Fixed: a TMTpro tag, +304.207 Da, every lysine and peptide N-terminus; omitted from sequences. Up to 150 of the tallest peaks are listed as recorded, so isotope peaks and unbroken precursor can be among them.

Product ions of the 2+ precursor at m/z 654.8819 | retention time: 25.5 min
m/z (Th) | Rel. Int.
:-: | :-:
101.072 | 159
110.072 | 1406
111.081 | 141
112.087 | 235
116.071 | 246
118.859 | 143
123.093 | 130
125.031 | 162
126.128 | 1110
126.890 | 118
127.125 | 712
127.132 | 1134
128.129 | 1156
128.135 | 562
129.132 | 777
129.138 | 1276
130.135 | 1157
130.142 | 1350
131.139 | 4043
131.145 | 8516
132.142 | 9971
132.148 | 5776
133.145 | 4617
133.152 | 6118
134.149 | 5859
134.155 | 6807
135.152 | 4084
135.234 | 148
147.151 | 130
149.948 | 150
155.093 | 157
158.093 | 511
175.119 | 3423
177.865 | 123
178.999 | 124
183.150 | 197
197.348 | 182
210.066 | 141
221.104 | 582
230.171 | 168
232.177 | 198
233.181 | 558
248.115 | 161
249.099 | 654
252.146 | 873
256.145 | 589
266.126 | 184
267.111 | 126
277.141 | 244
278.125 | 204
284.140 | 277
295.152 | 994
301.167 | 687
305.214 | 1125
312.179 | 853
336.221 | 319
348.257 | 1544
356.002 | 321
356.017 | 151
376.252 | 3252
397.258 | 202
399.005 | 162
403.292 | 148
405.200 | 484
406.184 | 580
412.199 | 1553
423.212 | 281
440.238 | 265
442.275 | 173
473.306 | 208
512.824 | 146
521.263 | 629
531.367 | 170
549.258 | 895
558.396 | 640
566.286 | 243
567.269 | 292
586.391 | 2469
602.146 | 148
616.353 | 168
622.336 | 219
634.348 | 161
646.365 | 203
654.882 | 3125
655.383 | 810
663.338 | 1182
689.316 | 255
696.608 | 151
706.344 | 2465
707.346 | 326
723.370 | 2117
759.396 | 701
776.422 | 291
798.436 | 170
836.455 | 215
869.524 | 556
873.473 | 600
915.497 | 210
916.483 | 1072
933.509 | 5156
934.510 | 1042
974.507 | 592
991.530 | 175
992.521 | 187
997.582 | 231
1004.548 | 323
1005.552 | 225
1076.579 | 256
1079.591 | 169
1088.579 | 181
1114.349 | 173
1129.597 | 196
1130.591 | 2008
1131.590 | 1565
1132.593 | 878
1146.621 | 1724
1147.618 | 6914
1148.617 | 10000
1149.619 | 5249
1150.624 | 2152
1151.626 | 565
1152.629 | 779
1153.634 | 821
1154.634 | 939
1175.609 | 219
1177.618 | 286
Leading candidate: APLPWQHR (prob. 99%)
Modified residues: only the fixed ones
Calculated mass: 1307.7423 Da
Error: +5.3 ppm
Explained intensity: 67%
Bonds covered: 6 of 7
Protein match: Basement membrane-specific heparan sulfate proteoglycan core protein (Hspg2, Q05793)
Taxon: Mus musculus
Measured neutral mass: 1307.749 Da
Residues whose order the peaks leave open: P4-W5
Interpreted peaks:
101.072 → immonium Q
110.072 → immonium H
112.087 → immonium R-NH3
126.128 → tag reporter
127.125 → tag reporter
127.132 → tag reporter
128.129 → tag reporter
128.135 → tag reporter
129.132 → tag reporter
129.138 → tag reporter
130.135 → tag reporter
130.142 → tag reporter
131.139 → tag reporter
131.145 → tag reporter
132.142 → tag reporter
132.148 → tag reporter
133.145 → tag reporter
133.152 → tag reporter
134.149 → tag reporter
134.155 → tag reporter
135.152 → tag reporter
158.093 → y1-NH3
175.119 → y1
295.152 → y2-NH3
305.214 → cleaved tag
312.179 → y2
348.257 → a1
376.252 → b1
412.199 → internal-PWQ
423.212 → y3-NH3
440.238 → y3
473.306 → b2
549.258 → internal-PWQH
558.396 → a3
586.391 → b3
622.336 → internal-PLPWQ
646.365 → p-NH3 2+
654.882 → p 2+
655.383 → p 2+ M+1
706.344 → y5-NH3
707.346 → y5-NH3 M+1
723.370 → y5
759.396 → internal-PLPWQH
836.455 → y6
869.524 → b5
916.483 → y7-NH3
933.509 → y7
934.510 → y7 M+1
997.582 → b6

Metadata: Sample organism: Mus musculus. Sample conditions: run type: fraction series; material: white adipose tissue; fraction: basic pH reverse phase fraction 40. The proteins had been digested by trypsin. Note that the data were acquired on Q Exactive HF with HCD fragmentation.